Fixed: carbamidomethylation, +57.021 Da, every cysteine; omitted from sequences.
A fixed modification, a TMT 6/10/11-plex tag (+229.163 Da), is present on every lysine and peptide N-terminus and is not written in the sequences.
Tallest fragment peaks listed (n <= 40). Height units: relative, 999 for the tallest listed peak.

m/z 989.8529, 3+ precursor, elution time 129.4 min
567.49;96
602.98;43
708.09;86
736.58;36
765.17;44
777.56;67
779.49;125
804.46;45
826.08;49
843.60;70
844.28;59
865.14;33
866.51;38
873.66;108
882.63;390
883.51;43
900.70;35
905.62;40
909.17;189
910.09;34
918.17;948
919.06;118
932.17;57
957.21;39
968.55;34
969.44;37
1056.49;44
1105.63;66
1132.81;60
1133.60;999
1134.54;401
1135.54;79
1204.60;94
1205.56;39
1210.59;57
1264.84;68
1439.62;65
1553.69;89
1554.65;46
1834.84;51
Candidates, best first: {"YLSSVSSQETQGGPLAPMTGT[+27.9949]IEK": 0.35}
Peak labels:
567.49 → y8++
602.98 → y9++
708.09 → y11++
736.58 → y12++
765.17 → y13++
777.56 → b13++
779.49 → b5+
804.46 → y5+
826.08 → b14++
866.51 → b6+
873.66 → b15-H2O++
882.63 → b15++
909.17 → b16-H2O++
918.17 → b16++
1133.60 → y8+
1134.54 → y8+ isotope
1204.60 → y9+
1205.56 → y9+ isotope
1210.59 → b9+
1439.62 → b11+
1553.69 → b13+
1554.65 → b13+ isotope
1834.84 → b16+

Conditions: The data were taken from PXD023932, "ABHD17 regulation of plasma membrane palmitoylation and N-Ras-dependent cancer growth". Species: Homo sapiens. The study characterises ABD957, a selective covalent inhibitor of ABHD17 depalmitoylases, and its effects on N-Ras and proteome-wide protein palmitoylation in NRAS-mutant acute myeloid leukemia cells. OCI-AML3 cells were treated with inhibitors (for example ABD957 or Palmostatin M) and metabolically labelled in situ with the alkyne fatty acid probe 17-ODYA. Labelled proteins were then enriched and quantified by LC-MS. Recorded for this sample: strain: OCI-AML3; material: cells. Enzyme used for proteolysis: trypsin. Ion dissociation was performed by CID. Expect fragment mass errors of up to 0.5 m/z.